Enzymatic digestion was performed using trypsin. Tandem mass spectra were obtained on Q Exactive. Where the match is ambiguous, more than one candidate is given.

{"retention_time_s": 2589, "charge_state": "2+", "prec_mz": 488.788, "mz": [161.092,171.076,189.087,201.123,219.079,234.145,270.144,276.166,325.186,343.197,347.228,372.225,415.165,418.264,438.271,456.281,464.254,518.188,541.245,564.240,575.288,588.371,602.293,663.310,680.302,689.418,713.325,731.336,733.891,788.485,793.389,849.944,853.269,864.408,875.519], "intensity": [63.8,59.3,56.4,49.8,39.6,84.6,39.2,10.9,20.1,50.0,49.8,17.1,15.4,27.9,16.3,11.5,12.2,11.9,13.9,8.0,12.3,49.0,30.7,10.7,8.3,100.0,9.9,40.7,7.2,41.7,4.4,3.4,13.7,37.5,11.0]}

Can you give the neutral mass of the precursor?
By the relation M = (m/z − 1.00728) × 2, M is 975.561 Da.

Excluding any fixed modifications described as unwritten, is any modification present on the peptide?
No, nothing to report.

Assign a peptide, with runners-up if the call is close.
TSVTVAALSK
Certainty: 0.99

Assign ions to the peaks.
{"a2": 161.092, "b2-H2O": 171.076, "b2": 189.087, "internal VT": 201.123, "y2": 234.145, "b3-H2O": 270.144, "internal TVAA": 343.197, "y3": 347.228, "y4": 418.264, "y6": 588.371, "y7": 689.418, "y8": 788.485, "y9": 875.519}